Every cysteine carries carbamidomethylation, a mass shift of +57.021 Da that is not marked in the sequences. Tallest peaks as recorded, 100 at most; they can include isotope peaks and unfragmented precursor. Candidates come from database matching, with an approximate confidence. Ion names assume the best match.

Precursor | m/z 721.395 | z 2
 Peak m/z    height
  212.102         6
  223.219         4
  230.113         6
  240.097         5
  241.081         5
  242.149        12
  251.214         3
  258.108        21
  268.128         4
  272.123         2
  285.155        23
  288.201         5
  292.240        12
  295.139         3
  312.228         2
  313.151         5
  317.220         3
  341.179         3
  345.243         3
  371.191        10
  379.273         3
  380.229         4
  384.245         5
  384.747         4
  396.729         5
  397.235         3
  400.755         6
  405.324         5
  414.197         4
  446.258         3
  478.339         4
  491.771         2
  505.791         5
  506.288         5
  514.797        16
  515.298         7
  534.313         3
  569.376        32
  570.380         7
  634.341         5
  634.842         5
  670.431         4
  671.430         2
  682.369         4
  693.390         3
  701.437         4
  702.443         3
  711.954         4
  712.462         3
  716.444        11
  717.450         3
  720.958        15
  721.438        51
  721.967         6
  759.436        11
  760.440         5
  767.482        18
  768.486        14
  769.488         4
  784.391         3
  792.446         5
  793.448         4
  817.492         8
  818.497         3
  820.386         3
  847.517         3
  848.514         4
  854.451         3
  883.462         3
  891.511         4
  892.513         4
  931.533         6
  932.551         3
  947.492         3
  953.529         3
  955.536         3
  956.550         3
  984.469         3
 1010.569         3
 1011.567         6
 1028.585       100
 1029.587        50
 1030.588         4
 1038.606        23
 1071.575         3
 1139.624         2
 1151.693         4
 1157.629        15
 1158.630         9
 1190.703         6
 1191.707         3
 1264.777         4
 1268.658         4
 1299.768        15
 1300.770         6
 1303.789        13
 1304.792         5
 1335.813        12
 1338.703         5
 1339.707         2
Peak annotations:
mz,ion
268.128,b2-NH3+
285.155,b2+
288.201,y2+
295.139,int. PNT-H2O
313.151,int. PNT
414.197,b3+
505.791,y9-H2O++
506.288,y9-H2O++ M+1
514.797,y9++
515.298,y9++ M+1
569.376,y5+
570.380,y5+ M+1
634.341,y11-H2O++
634.842,y11-H2O++ M+1
716.444,y6+
717.450,y6+ M+1
817.492,y7+
818.497,y7+ M+1
931.533,y8+
1010.569,y9-H2O+
1011.567,y9-NH3+
1028.585,y9+
1029.587,y9+ M+1
1030.588,y9+ M+2
1139.624,y10-H2O+
1157.629,y10+
1158.630,y10+ M+1
1268.658,y11-NH3+
Leading candidate: (carb)-IQEPNTFPAILR [near certain]
Chemical formula: C65H104N18O19
Calculated mass: 1440.7725 Da
Intensity explained: 44%
Bonds covered: 7 of 11
Source protein: N-acetylglucosamine-6-sulfatase (GNS, P15586)
Measured neutral mass: 1440.775 Da
Residues the ladder does not order: I1-Q2, P8-I10, L11-R12

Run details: Material from Homo sapiens was analysed. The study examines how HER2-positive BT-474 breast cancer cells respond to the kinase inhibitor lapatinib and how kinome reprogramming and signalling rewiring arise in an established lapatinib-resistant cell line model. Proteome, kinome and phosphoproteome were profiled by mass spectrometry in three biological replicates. Experimental condition: strain: BT-474; material: cultured breast cancer cells; extract: full proteome, hydrophilic strong anion exchange fractionation; fraction: 5. Proteolysis: trypsin. MS/MS fragmentation: HCD.